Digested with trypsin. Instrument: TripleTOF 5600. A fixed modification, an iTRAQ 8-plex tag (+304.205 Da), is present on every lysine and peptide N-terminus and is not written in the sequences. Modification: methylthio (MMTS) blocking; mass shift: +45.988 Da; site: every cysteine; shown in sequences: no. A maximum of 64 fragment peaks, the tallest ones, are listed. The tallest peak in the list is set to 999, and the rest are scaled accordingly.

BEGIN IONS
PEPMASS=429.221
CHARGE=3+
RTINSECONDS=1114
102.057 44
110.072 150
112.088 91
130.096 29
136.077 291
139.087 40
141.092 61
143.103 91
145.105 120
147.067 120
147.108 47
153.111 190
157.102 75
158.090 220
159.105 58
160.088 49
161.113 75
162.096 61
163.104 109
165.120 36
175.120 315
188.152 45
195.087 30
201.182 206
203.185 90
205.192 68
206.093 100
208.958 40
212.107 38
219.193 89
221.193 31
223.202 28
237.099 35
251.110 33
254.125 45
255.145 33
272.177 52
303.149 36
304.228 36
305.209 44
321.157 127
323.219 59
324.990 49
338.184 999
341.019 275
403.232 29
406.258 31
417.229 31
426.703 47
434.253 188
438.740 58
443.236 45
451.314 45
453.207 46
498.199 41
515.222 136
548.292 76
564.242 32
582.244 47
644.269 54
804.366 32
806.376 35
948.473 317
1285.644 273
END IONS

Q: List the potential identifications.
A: ENREDYR - 99%

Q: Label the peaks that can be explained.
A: y2 at 338.184, b5 at 948.473, y1 at 175.120, immonium Y at 136.077, prec at 1285.644, y1-NH3 at 158.090, b1 at 434.253, NRED internal at 515.222, y2-NH3 at 321.157, immonium R-NH3 at 112.088, b2 at 548.292, y4 at 582.244, y6²⁺ at 426.703, y3 at 453.207, y4-H2O at 564.242, a1 at 406.258, b4²⁺ at 417.229

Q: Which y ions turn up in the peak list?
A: y1, y2, y3, y4 and y6.